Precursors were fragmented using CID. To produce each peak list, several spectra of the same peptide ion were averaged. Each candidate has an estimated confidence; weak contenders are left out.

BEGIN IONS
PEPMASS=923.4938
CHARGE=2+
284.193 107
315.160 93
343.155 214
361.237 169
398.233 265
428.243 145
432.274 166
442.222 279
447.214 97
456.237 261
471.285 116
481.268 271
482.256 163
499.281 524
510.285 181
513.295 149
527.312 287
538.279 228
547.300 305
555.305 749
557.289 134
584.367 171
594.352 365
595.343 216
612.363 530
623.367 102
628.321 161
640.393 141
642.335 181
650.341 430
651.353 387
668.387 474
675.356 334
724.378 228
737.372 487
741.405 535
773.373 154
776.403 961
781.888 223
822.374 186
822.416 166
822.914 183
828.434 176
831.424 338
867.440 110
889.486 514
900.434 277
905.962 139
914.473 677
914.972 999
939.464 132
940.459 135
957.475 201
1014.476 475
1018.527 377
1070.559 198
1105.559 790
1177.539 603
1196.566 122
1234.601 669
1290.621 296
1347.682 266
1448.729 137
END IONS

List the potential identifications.
#1 LAVNTLESEITQDATLK: almost certain

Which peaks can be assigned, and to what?
y3 at 361.237, y4 at 432.274, y5 at 547.300, y6 at 675.356, y7 at 776.403, y8 at 889.486, y9 at 1018.527, y10 at 1105.559, y11 at 1234.601, y12 at 1347.682, y13 at 1448.729, y14++ at 781.888, y15++ at 831.424, b3 at 284.193, b4 at 398.233, b5 at 499.281, b6 at 612.363, b7 at 741.405, b8 at 828.434, b9 at 957.475, b10 at 1070.559, y14-NH3++ at 773.373, y15-H2O++ at 822.416, y15-NH3++ at 822.914, b5-H2O at 481.268, b5-NH3 at 482.256, b6-H2O at 594.352, b7-NH3 at 724.378, b9-H2O at 939.464, a5 at 471.285, a6 at 584.367, prec-H2O++ at 914.473, prec-NH3++ at 914.972, internal-VNT at 315.160, internal-VNTL at 428.243, b9-H2O isotope at 940.459